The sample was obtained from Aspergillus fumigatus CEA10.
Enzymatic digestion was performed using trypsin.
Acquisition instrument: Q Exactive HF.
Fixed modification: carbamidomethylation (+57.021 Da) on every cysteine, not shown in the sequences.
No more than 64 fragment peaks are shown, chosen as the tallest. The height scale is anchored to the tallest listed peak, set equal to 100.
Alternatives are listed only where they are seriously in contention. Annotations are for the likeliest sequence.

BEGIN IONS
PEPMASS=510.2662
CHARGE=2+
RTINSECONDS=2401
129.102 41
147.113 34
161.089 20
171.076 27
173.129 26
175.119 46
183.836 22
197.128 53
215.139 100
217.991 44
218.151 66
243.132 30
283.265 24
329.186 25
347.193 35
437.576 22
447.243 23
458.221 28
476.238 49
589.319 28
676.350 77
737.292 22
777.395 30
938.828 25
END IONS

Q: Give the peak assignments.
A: y1-H2O at 129.102, y1 at 147.113, a2 at 215.139, y2 at 218.151, b2 at 243.132, y3-H2O at 329.186, y3 at 347.193, y4-H2O at 458.221, y4 at 476.238, y5 at 589.319, y6 at 676.350, y7 at 777.395

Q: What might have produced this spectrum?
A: ELTSIEEAK
Estimated probability: 0.99
Alternatives: none